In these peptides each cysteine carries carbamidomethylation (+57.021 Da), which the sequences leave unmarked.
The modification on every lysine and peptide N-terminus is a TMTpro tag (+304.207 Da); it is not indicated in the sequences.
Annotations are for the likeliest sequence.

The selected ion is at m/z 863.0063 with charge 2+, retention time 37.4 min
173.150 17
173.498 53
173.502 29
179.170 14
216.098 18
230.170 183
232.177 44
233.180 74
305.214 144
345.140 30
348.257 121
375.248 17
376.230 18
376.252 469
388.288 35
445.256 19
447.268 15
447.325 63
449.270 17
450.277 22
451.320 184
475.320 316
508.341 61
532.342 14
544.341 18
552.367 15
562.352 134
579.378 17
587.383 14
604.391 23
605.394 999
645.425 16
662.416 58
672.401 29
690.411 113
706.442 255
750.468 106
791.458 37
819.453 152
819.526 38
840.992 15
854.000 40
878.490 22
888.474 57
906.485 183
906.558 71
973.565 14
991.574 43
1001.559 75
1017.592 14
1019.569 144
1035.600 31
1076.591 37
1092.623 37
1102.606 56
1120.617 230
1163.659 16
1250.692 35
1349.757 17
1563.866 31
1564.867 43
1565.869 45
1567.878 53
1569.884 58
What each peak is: 451.320 y(1) +K; 508.341 y(2) +G; 605.394 y(3) +P; 706.442 y(4) +T; 819.526 y(5) +L; 906.558 y(6) +S; 1035.600 y(7) +E; 1163.659 y(8) +Q; 1250.692 y(9) +S; 1349.757 y(10) +V; 376.252 b(1) +A; 475.320 b(2) +V; 562.352 b(3) +S; 690.411 b(4) +Q; 819.453 b(5) +E; 906.485 b(6) +S; 1019.569 b(7) +L; 1120.617 b(8) +T; 587.383 y(3)-H2O; 1017.592 y(7)-H2O; 544.341 b(3)-H2O; 672.401 b(4)-H2O; 888.474 b(6)-H2O; 1001.559 b(7)-H2O; 1102.606 b(8)-H2O; 348.257 a(1); 447.325 a(2); 662.416 a(4); 791.458 a(5); 878.490 a(6); 991.574 a(7); 1092.623 a(8); 854.000 prec-H2O 2+; 216.098 internal SQ; 345.140 internal SQE; 305.214 intact tag
Hits:
- AVSQESLTPGK (0.99)
Modifications: only the fixed ones
Theoretical neutral mass: 1723.9965 Da
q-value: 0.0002
Source protein: Nexilin (Nexn, Q9Z2J4)
Residues: 343-353
Protein's organism: Rattus norvegicus
Order not fixed by the main ion series: none

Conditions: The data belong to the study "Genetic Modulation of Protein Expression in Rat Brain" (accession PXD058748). Sample source (organism): Rattus norvegicus. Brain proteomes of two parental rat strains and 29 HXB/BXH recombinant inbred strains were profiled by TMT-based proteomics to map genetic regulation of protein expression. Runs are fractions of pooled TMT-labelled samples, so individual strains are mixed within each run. Recorded for this sample: material: whole brain. Enzymatic digestion was performed using trypsin. Which instrument and fragmentation? Orbitrap Fusion and HCD.